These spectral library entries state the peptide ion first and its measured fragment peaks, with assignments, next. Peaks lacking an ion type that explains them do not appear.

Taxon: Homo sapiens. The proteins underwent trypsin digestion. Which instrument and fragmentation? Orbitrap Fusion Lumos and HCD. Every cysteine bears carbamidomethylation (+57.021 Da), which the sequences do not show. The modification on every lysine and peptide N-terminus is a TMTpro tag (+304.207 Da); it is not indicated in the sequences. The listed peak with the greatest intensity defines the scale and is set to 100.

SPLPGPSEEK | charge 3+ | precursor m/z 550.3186
155.082	9	int PG
157.097	6	int PS-CO
167.082	3	int PS-H2O
185.092	5	int PS
296.124	4	int PSE-H2O
305.215	6	tag ion
314.135	3	int PSE
339.167	3	int PGPS
392.247	43	b(1)
438.244	4	y(5)-H2O^2
447.249	25	y(5)^2
451.321	33	y(1)
468.209	3	int PGPSE
475.760	5	y(6)^2
489.300	3	b(2)
515.281	5	y(7)-H2O^2
524.286	28	y(7)^2
562.353	5	y(2)-H2O
574.389	36	a(3)
580.363	31	y(2)
602.384	100	b(3)
691.395	5	y(3)-H2O
709.406	20	y(3)
756.458	23	b(5)
778.427	6	y(4)-H2O
796.438	30	y(4)
893.490	9	y(5)
932.501	3	y(6)-H2O
950.511	16	y(6)
1047.564	4	y(7)
Conf.: 99%